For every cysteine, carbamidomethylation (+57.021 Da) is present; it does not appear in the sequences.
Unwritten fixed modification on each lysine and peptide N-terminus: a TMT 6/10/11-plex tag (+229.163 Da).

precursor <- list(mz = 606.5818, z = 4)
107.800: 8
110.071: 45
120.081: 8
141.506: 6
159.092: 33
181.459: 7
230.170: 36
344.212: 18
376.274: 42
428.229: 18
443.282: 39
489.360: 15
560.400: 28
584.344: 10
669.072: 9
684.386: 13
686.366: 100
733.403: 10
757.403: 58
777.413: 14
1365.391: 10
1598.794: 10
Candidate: NVQDAIADAEQRGEHALK - 99%
Chemical formula: C97[13C]8H173N29[15N]2O34
Theoretical neutral mass: 2422.2970 Da
Precursor error: +0.4 ppm
Explained intensity: 78%
Bonds covered: 10 of 17
From protein: Keratin, type II cytoskeletal 2 epidermal (KRT2, P35908)
Location: 419-436
Species: Homo sapiens
Precursor neutral mass: 2422.298 Da
Peak labels: H immonium (110.07), whole tag (230.17), b1 (344.21), y1 (376.27), b2 (443.28), y2 (489.36), y3 (560.40), y8++ (584.34), y10++ (684.39), b4 (686.37), b5 (757.40), y12++ (777.41)

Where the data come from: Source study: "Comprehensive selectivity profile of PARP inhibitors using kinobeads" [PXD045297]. Sample source (organism): Homo sapiens. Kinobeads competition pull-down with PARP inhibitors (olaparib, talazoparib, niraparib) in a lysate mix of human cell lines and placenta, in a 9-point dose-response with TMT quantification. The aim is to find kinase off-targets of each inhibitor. Sample conditions: material: lysate mix of HEK293, K-562, HepG2 cells and placenta; method: kinobeads pull-down, TMT labelled. Peptides were generated by digestion with trypsin.